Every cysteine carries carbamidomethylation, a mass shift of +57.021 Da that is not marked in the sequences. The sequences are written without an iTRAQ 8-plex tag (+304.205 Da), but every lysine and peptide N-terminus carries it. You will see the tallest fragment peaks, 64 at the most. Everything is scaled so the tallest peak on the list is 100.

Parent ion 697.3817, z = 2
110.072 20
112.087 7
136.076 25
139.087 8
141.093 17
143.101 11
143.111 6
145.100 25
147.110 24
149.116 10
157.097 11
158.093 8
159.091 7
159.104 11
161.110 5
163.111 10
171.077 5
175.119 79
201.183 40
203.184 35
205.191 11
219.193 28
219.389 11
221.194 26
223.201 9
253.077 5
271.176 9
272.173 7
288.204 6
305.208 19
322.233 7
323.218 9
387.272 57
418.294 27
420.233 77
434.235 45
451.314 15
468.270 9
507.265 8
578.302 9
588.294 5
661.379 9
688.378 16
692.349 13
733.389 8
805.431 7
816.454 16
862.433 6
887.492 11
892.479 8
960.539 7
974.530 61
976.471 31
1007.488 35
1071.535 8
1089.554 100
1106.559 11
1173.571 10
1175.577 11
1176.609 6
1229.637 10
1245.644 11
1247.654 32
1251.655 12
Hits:
  DSAGGISDVLR, probability 0.99
Modified residues: only the fixed ones
Backbone bonds with an ion: 9 of 10
Source protein: Chymotrypsin BII (P36178)
Position in protein: 174-184
Taxon: Penaeus vannamei
Cleavage: one end was not made by the enzyme
Assigned peaks:
112.087: imm. R-NH3
158.093: y1-NH3
175.119: y1
271.176: y2-NH3
288.204: y2
387.272: y3
420.233: b1
507.265: b2
578.302: b3
688.378: parent-H2O^2+
692.349: b5
805.431: b6
816.454: y8
887.492: y9
892.479: b7
974.530: y10
1007.488: b8
1106.559: b9

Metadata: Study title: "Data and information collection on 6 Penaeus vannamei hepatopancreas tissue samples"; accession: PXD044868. The sample was taken from Penaeus vannamei. Conditions of this sample: material: hepatopancreas; treatment: white spot syndrome virus infection; time: 12 h post infection. The digest was prepared with trypsin. Spectrometer: Q Exactive HF.